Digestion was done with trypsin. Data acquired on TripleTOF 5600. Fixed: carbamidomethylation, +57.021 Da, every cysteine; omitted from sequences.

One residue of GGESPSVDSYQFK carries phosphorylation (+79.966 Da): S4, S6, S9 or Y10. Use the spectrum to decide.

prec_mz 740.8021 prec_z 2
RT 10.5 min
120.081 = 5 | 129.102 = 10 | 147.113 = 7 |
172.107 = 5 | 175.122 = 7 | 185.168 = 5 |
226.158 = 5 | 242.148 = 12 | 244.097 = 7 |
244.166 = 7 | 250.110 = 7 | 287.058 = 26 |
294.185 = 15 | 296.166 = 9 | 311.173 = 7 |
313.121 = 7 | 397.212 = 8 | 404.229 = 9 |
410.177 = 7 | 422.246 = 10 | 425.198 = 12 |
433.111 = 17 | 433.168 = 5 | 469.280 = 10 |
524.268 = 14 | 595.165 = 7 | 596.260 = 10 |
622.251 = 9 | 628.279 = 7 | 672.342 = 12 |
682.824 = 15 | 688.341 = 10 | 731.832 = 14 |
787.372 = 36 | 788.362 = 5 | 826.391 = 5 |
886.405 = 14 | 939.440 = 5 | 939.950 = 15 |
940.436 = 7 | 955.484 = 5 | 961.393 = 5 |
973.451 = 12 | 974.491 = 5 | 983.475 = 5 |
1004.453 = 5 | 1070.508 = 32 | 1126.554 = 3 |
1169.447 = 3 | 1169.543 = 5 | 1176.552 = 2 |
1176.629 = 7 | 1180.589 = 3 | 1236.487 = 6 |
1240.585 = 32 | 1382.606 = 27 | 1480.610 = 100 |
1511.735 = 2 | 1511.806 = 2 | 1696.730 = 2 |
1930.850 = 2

S4 is the modified position, so the peptide reads GGES(+79.97)PSVDSYQFK. The signal assigned to y8 at 973.451 and y9 at 1070.508 is compatible with S4 and not with S6. Judged by y5 at 672.342, y6 at 787.372 and y9 at 1070.508, the fit is to S4 and not to S9. Placement on S4 fits y5 at 672.342, y6 at 787.372 and y9 at 1070.508; placement on Y10 does not.

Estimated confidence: 99%
Marked peaks:
1480.610  p
787.372  y6
1070.508  y9
294.185  y2
672.342  y5
973.451  y8
129.102  y1-H2O
422.246  y3
596.260  b7-H3PO4
410.177  b5-H3PO4
313.121  b4-H3PO4
147.113  y1
244.097  b3
595.165  b6
120.081  imm. F
961.393  b10-H3PO4
1169.447  b11-H2O